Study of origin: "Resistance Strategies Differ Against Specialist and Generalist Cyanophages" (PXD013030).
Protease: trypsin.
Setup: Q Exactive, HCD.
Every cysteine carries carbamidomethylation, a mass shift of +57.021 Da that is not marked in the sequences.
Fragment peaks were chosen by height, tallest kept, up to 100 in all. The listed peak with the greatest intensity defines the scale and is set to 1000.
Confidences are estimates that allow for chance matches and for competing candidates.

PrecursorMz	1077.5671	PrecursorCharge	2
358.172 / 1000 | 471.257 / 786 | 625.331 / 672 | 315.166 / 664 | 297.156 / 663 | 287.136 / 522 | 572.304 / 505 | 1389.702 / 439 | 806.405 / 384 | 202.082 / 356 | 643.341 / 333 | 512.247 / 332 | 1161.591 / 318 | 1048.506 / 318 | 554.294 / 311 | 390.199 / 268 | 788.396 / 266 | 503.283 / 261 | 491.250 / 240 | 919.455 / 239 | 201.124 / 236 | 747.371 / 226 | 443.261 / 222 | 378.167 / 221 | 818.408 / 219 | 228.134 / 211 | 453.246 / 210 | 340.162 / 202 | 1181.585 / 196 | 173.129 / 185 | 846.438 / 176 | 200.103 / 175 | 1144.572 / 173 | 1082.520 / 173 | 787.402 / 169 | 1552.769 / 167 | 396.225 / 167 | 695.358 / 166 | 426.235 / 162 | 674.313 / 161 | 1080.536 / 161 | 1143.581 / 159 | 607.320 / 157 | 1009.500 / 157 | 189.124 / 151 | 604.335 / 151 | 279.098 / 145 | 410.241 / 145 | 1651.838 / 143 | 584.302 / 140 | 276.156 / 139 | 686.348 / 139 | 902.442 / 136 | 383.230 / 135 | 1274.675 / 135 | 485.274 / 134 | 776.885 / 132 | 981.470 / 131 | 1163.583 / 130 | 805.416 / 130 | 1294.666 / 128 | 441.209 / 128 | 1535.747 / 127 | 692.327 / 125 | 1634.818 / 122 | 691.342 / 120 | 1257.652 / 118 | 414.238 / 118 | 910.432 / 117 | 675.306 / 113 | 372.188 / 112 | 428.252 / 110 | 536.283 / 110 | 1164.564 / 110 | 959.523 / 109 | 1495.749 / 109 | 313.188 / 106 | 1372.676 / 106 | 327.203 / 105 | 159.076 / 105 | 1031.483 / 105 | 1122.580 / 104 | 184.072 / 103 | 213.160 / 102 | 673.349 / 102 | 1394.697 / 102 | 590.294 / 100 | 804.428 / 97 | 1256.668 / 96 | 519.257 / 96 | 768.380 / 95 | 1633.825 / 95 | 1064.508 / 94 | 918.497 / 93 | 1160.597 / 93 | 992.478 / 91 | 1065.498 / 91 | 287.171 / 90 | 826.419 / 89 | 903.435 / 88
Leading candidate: SAQALTAYNQLLDYVINSLG (0.90)
Modified residues: none | Calculated mass: 2153.1004 Da | Precursor error: +8.9 ppm | Explained intensity: 67% | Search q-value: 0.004 | Precursor neutral mass: 2153.120 Da | Termini: one end was not made by the enzyme | Order taken from the database: S1-A2, N9-Q10, L19-G20
What each peak is: b2 at 159.076, SL-CO internal at 173.129, NS-H2O internal at 184.072, y2 at 189.124, AQ internal at 200.103, SL internal at 201.124, NS internal at 202.082, VI internal at 213.160, IN internal at 228.134, y3 at 276.156, DY internal at 279.098, b3 at 287.136, INS-H2O internal at 297.156, QAL internal at 313.188, INS internal at 315.166, VIN internal at 327.203, b4-H2O at 340.162, b4 at 358.172, y4-H2O at 372.188, DYV internal at 378.167, y4 at 390.199, QALT internal at 414.238, INSL internal at 428.252, a5 at 443.261, b5-H2O at 453.246, b5 at 471.257, y5-H2O at 485.274, LDYV internal at 491.250, y5 at 503.283, YNQL internal at 519.257, b6-H2O at 554.294, b6 at 572.304, b7-H2O at 625.331, b7 at 643.341, b8-H2O at 788.396, b8 at 806.405, b9-H2O at 902.442, b10-NH3 at 1031.483, b10 at 1048.506, b11-H2O at 1143.581, b11-NH3 at 1144.572, b11 at 1161.591, b12-H2O at 1256.668, b12-NH3 at 1257.652, b12 at 1274.675, b13-NH3 at 1372.676, b13 at 1389.702, b14-NH3 at 1535.747, b14 at 1552.769, b15-H2O at 1633.825, b15-NH3 at 1634.818, b15 at 1651.838